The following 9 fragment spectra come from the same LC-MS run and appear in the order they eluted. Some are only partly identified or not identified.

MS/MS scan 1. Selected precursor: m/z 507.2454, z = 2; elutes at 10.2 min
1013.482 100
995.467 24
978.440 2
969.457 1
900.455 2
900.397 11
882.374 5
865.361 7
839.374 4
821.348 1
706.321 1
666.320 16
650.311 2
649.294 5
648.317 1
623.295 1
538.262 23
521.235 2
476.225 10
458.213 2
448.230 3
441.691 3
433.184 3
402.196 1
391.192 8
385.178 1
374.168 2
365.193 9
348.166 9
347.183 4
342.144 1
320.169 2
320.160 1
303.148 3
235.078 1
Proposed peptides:
1. LN[-17.0265]HQFTDR (confidence 75%)
Annotation: {"b5-H2O^2+": 303.148, "a3": 320.169, "b3": 348.166, "y3-NH3": 374.168, "y3": 391.192, "y6^2+": 402.196, "y7-H2O^2+": 441.691, "a4": 448.230, "b4-H2O": 458.213, "b4": 476.225, "y4-NH3": 521.235, "y4": 538.262, "b5": 623.295, "y5-H2O": 648.317, "y5-NH3": 649.294, "y5": 666.320, "b7-H2O": 821.348, "b7": 839.374, "y7-H2O": 882.374, "y7": 900.397, "precursor": 1013.482}

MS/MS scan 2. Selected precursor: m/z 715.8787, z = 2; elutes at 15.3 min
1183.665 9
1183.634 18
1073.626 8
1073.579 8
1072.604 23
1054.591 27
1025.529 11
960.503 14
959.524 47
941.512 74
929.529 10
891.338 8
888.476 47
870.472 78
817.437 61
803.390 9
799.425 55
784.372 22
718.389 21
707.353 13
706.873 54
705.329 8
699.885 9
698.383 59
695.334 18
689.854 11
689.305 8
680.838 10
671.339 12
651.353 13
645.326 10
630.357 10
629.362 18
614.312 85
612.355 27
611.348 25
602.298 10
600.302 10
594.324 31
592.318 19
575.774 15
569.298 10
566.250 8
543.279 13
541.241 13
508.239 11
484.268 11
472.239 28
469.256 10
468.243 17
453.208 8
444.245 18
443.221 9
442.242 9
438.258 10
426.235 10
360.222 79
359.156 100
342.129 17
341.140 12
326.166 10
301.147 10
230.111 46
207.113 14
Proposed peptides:
1. TQEIAATSST[-18.0106]VNVK (confidence 50%)
2. TQEIAATSS[-18.0106]TVNVK (confidence 35%)
Annotation, assuming the first: {"b2": 230.111, "b3-H2O": 341.140, "b3-NH3": 342.129, "b3": 359.156, "y3": 360.222, "a4": 444.245, "b4": 472.239, "b5": 543.279, "y12-H2O^2+": 592.318, "y6-H2O": 611.348, "b6": 614.312, "y6": 629.362, "y7-H2O": 698.383, "precursor-H2O^2+": 706.873, "precursor-NH3^2+": 707.353, "b8-H2O": 784.372, "y8-H2O": 799.425, "y8": 817.437, "y9-H2O": 870.472, "y9": 888.476, "y10-H2O": 941.512, "y10": 959.524, "y11-H2O": 1054.591, "y11": 1072.604, "y12-H2O": 1183.634}

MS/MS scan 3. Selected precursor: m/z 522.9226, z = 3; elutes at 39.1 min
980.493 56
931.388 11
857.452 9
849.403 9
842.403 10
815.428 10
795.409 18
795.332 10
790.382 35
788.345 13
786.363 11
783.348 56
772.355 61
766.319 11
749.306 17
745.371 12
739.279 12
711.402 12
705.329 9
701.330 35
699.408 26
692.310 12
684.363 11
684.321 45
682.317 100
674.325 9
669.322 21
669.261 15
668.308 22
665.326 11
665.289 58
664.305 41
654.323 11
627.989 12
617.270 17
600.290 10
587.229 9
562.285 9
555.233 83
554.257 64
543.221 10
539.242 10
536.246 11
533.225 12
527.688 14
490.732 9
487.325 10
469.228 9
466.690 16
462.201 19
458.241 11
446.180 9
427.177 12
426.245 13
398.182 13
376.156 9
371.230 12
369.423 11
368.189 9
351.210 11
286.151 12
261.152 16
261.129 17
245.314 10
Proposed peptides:
1. [-18.0106]-EKQDAFAIQSYER (confidence 45%)
Annotation: {"y2-H2O": 286.151, "b3": 368.189, "int QDAF": 462.201, "b5-H2O": 536.246, "b5": 554.257, "y10^2+": 600.290, "y11^2+": 664.305, "y5-NH3": 665.289, "y5": 682.317, "b6": 701.330, "b7": 772.355, "y6": 795.409, "y7-NH3": 849.403}

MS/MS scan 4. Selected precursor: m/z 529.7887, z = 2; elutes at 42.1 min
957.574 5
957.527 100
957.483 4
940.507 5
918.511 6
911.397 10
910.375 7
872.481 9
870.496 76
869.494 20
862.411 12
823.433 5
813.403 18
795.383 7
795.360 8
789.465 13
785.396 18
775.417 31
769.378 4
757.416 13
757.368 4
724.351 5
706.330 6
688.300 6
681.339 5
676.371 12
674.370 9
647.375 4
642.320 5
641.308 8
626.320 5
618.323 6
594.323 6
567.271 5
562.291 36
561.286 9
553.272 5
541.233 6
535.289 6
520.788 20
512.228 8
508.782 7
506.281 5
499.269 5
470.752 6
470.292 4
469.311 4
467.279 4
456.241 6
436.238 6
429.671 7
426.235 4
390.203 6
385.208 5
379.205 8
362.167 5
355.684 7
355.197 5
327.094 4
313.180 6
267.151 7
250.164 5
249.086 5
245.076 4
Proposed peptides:
1. TSLT[-18.0106]LDEAVK (confidence 75%)
2. TS[-18.0106]LTLDEAVK (confidence 10%)
Annotation, assuming the first: {"int DE": 245.076, "y7^2+": 379.205, "b4": 385.208, "y9-NH3^2+": 470.752, "precursor-H2O^2+": 520.788, "y5": 561.286, "y6": 674.370, "b7-H2O": 724.351, "y7": 757.416, "b8-H2O": 795.383, "b8": 813.403, "y8": 870.496, "y9-NH3": 940.507, "y9": 957.527}

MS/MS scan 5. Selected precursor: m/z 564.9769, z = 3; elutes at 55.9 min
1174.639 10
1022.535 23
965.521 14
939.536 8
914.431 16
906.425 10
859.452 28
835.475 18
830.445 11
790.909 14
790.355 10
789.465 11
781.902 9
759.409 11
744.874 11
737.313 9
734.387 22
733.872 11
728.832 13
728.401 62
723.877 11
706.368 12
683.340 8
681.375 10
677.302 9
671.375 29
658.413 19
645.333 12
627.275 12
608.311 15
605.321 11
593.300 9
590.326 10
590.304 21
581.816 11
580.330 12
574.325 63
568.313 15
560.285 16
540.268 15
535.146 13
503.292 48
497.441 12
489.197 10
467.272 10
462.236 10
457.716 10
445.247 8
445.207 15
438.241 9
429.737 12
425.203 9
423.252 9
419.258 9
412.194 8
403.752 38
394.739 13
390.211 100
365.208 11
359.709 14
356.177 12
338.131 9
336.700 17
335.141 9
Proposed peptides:
1. IIGIHNSVMGPALGGTR (confidence 90%)
Annotation: {"y4": 390.211, "y5": 503.292, "y6": 574.325, "y7": 671.375, "y8": 728.401, "y15^2+": 733.872, "y16-NH3^2+": 781.902, "y9": 859.452, "b9": 965.521, "b10": 1022.535}

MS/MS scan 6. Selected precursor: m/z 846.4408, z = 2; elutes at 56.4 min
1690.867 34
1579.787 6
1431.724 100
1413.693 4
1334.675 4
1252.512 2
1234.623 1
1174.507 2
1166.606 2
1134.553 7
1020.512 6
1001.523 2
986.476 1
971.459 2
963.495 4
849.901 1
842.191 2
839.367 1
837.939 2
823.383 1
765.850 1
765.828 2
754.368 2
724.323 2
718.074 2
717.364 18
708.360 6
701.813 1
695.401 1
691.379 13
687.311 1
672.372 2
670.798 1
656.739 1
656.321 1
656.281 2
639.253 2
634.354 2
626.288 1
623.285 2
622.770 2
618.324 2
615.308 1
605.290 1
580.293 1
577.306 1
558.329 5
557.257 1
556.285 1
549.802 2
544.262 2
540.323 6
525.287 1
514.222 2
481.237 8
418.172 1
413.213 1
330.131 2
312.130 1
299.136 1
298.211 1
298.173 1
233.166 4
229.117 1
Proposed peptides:
1. LFPTVNGSGQPINYGK (confidence 90%)
Annotation: {"a2": 233.166, "y4": 481.237, "b5-H2O": 540.323, "b5": 558.329, "b6": 672.372, "y6": 691.379, "y9": 963.495, "y10": 1020.512, "y11": 1134.553, "y13": 1334.675, "y14": 1431.724}

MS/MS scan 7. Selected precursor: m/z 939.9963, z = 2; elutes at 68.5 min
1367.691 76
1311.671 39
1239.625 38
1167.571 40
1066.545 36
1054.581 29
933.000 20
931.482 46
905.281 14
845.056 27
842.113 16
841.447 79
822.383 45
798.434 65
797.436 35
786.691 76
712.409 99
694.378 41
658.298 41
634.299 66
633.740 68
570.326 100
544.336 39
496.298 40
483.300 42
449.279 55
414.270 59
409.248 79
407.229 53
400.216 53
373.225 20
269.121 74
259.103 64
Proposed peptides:
1. AQSLLGAAN[+0.9840]GTVTGDLVYK (confidence 30%)
Annotation: {"b3-H2O": 269.121, "b4": 400.216, "y3": 409.248, "b6": 570.326, "y6": 694.378, "b8": 712.409, "precursor-NH3^2+": 931.482, "b12-H2O": 1066.545, "y11": 1167.571}

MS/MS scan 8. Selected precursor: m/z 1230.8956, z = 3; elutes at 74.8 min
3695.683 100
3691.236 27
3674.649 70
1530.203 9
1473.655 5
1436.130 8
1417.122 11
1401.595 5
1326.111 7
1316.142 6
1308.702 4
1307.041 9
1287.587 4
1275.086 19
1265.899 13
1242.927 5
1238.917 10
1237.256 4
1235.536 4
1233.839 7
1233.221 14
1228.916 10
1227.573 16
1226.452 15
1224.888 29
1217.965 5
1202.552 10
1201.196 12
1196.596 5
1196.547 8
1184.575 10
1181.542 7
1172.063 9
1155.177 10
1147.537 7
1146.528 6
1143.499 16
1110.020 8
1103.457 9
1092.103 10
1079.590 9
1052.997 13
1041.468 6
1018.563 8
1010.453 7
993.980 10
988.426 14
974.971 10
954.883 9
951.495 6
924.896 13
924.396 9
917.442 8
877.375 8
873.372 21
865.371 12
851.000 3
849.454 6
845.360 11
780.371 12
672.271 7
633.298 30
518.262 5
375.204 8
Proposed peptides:
1. LNFTFTVQKPEYDNFTGTNADGSTFDFN[+0.9840]GNTAR (confidence 85%)
Annotation: {"b3": 375.204, "y5": 518.262, "y6": 633.298, "y7": 780.371, "y17^2+": 873.372, "y8-H2O": 877.375, "b8": 951.495, "y19-H2O^2+": 988.426, "b9": 1079.590, "y21-NH3^2+": 1103.457, "y10": 1143.499, "y31^3+": 1155.177, "b21^2+": 1202.552, "precursor-H2O^3+": 1224.888}

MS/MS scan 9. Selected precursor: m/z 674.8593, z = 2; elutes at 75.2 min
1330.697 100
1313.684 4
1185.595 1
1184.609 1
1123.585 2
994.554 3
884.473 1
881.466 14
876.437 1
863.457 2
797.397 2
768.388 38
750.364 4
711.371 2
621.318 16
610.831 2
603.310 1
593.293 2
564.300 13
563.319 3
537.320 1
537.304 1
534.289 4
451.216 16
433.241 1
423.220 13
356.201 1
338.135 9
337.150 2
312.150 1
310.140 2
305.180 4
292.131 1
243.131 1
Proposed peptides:
1. QPELLFSTQGTK (confidence 99%)
Annotation: {"int EL": 243.131, "y3": 305.180, "b3-H2O": 337.150, "b3-NH3": 338.135, "y4": 433.241, "b4-NH3": 451.216, "y5": 534.289, "b5-H2O": 563.319, "b5-NH3": 564.300, "y6-H2O": 603.310, "y11^2+": 610.831, "y6": 621.318, "b6-NH3": 711.371, "y7-H2O": 750.364, "y7": 768.388, "y8-H2O": 863.457, "y8": 881.466, "y9": 994.554, "y10": 1123.585, "b11-H2O": 1184.609, "b11-NH3": 1185.595}

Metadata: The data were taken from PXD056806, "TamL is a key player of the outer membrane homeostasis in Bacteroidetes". Sample from Flavobacterium johnsoniae. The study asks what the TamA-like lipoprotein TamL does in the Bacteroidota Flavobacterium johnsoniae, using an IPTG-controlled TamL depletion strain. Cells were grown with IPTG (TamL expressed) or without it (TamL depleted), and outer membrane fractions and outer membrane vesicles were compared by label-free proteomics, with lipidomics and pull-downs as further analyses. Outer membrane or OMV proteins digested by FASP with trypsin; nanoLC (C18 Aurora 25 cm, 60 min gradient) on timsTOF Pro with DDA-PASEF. Recorded for this sample: medium: CYE medium. Cleaved with trypsin. Instrument = timsTOF Pro.